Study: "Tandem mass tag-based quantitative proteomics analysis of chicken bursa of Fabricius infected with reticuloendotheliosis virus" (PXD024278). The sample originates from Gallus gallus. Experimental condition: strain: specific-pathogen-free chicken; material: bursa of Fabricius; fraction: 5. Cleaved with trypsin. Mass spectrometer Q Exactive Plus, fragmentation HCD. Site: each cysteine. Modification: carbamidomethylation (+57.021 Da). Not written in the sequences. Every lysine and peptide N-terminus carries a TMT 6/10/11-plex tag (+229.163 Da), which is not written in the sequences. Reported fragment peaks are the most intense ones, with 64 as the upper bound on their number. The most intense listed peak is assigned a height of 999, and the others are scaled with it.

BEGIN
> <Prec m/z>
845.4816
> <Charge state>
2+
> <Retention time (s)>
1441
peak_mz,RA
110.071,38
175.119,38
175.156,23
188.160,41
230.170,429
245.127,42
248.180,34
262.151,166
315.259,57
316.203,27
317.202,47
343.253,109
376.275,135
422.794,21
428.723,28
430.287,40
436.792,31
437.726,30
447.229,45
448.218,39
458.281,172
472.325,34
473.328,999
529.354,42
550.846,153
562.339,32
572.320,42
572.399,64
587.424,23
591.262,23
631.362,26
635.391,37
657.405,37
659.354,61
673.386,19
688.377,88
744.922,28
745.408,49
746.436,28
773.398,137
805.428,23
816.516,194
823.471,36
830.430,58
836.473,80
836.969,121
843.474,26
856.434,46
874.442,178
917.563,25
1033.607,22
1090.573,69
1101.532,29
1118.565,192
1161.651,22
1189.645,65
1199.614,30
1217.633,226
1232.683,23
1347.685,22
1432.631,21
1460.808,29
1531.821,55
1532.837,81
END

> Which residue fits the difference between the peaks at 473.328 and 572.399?
The gap is 99.071, which matches valine (V), residue mass 99.068.

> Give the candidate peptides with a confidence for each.
IDNSNTPFVPK
Confidence in the match: 0.99
Other possibilities: -

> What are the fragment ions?
y2 (473.328); whole tag (230.170); b9 (1217.633); y5 (816.516); b8 (1118.565); b6 (874.442); b2 (458.281); b5 (773.398); y1 (376.275); prec-NH3²⁺ (836.969); b1 (343.253); prec-H2O²⁺ (836.473); a8 (1090.573); a9 (1189.645); y3 (572.399); b4 (659.354); a1 (315.259); a5 (745.408); b6-H2O (856.434); b3 (572.320); PF internal (245.127); a2 (430.287); b9-H2O (1199.614); b8-NH3 (1101.532); a4 (631.362); y6 (917.563); y9 (1232.683)
Further peaks fit a co-eluting peptide: SLVQGELVTASK (2+), giving b3 (529.354); y4 (635.391); b6 (843.474); y8 (1033.607)